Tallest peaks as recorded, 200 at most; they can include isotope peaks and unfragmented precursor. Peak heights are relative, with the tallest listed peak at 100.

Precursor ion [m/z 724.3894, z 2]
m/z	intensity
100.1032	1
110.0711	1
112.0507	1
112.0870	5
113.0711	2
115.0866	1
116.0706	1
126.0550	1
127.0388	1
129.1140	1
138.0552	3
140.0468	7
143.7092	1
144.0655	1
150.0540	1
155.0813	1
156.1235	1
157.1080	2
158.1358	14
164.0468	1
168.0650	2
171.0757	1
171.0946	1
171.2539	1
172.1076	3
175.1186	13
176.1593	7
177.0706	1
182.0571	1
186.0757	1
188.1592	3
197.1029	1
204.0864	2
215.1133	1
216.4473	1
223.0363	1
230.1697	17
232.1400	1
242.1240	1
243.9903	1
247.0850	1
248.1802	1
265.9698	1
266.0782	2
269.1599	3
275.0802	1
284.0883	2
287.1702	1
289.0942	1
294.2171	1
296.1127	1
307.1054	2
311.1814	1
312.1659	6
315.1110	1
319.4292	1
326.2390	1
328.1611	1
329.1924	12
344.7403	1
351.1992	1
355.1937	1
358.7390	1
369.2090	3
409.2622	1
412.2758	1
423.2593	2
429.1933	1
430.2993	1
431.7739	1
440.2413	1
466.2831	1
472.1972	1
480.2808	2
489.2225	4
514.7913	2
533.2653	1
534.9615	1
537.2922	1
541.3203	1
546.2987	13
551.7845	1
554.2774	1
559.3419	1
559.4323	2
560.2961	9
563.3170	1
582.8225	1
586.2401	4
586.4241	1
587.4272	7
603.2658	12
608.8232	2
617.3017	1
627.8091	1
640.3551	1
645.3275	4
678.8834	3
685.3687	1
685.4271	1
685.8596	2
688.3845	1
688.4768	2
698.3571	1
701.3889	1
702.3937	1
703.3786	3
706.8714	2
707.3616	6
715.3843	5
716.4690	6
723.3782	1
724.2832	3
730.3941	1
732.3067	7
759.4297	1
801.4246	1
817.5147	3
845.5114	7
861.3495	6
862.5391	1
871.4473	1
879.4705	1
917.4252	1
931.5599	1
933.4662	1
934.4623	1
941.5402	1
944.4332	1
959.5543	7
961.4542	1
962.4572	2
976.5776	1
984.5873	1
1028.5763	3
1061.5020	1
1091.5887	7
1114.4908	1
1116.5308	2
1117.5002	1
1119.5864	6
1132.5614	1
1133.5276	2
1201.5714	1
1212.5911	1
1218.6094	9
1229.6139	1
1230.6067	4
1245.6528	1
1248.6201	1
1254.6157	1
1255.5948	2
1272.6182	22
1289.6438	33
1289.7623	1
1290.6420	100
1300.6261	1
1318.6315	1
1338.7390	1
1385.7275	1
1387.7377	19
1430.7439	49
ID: (tmt)-K(tmt)EENC(cam)PGR
Conf.: near certain, 99%
Modified residues: a TMT 6/10/11-plex tag on the N-terminus, a TMT 6/10/11-plex tag on K1 and carbamidomethylation on C5 | Monoisotopic mass: 1446.7655 Da | Precursor error: -0.9 ppm | Intensity explained: 28% | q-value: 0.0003 | Species: Nematostella vectensis | Observed mass: 1446.764 Da | Order not fixed by the main ion series: none
Assigned peaks: 175.12 = y1 | 232.14 = y2 | 329.19 = y3 | 489.22 = y4 | 603.27 = y5 | 732.31 = y6 | 861.35 = y7 | 587.43 = b1 | 716.47 = b2 | 845.51 = b3 | 959.55 = b4 | 480.28 = b4^2+ | 1119.59 = b5 | 560.30 = b5^2+ | 608.82 = b6^2+ | 157.11 = y1-H2O | 215.11 = y2-NH3 | 311.18 = y3-H2O | 312.17 = y3-NH3 | 472.20 = y4-NH3 | 586.24 = y5-NH3 | 941.54 = b4-H2O | 551.78 = b5-NH3^2+ | 559.43 = a1 | 688.48 = a2 | 817.51 = a3 | 931.56 = a4 | 1091.59 = a5 | 715.38 = p-H2O^2+ | 315.11 = int C(cam)PG | 112.09 = imm(R-NH3) | 129.11 = imm(R) | 230.17 = cleaved tag

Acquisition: Sample species: Nematostella vectensis. Conditions of this sample: material: decellularized mesoglea (extracellular matrix). Peptides were generated by digestion with trypsin. The experiment used Q Exactive as its mass spectrometer.